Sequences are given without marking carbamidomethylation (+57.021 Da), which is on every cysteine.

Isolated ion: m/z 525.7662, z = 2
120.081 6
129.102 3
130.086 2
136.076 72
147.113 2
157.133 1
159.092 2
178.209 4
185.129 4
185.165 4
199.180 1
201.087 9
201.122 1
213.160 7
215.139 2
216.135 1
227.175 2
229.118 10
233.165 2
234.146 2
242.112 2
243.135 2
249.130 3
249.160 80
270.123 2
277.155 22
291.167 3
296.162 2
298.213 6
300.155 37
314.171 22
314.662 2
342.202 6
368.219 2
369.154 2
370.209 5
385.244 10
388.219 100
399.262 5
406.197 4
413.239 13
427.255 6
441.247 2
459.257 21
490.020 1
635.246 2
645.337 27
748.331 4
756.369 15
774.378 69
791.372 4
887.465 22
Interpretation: YLEWAPGSK
Posterior probability: 99%
Next best: none
Elemental formula: C50H71N11O14
Calculated mass: 1049.5182 Da
Precursor error: -0.3 ppm
Measured neutral mass: 1049.518 Da
Explained peaks: 388.219 is y4 | 249.160 is a2 | 136.076 is imm(Y) | 774.378 is y7 | 645.337 is y6 | 887.465 is y8 | 277.155 is b2 | 459.257 is y5 | 756.369 is y7-H2O | 370.209 is y4-H2O | 406.197 is b3 | 129.102 is y1-H2O | 291.167 is y3 | 147.113 is y1 | 243.135 is internal-LE | 130.086 is y1-NH3 | 234.146 is y2 | 242.112 is internal-PGS | 314.662 is y6-NH3^2 | 441.247 is y5-H2O | 215.139 is internal-LE-CO | 159.092 is imm(W) | 216.135 is y2-H2O

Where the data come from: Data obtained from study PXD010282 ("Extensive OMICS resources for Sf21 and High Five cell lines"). Organisms in this study: Spodoptera frugiperda and Trichoplusia ni. Cleavage enzyme: trypsin. The software merged each recognised isotope cluster into one peak at charge 1.